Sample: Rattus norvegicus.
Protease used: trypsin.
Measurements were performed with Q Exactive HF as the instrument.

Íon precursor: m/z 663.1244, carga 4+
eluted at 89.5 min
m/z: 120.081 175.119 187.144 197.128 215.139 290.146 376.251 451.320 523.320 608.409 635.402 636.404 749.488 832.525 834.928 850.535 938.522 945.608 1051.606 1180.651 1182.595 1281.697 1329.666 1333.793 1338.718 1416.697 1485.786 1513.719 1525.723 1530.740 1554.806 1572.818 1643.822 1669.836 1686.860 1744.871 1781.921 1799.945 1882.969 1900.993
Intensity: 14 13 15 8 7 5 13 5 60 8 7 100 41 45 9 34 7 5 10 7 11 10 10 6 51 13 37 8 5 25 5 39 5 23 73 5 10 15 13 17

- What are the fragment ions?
  120.081 = Imm-F; 175.119 = y1; 187.144 = internal-IT-CO; 197.128 = internal-IT-H2O; 215.139 = internal-IT; 290.146 = y2; 376.251 = b1; 523.320 = b2; 608.409 = a3; 636.404 = b3; 749.488 = b4; 832.525 = b5-H2O; 834.928 = y12-H2O++; 850.535 = b5; 938.522 = y5; 945.608 = b6-H2O; 1051.606 = y6; 1180.651 = y7; 1281.697 = y8; 1338.718 = y9; 1485.786 = y10; 1554.806 = y11-H2O; 1572.818 = y11; 1669.836 = y12-NH3; 1686.860 = y12; 1781.921 = y13-H2O; 1799.945 = y13; 1882.969 = y14-H2O; 1900.993 = y14

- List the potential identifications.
  #1 (+304.21)-AFIITINSFGTELSK(+304.21)EDR, 0.99

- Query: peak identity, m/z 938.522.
  m/z 938.522 is identified as y5, representing the last 5 residues (SKEDR), charge 1+.

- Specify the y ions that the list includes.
  y1, y2, y5, y6, y7, y8, y9, y10, y11, y12, y13 and y14.

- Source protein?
  ATPase H+ transporting V0 subunit D1 (Atp6v0d1, F7FFW7), residues 282 to 299.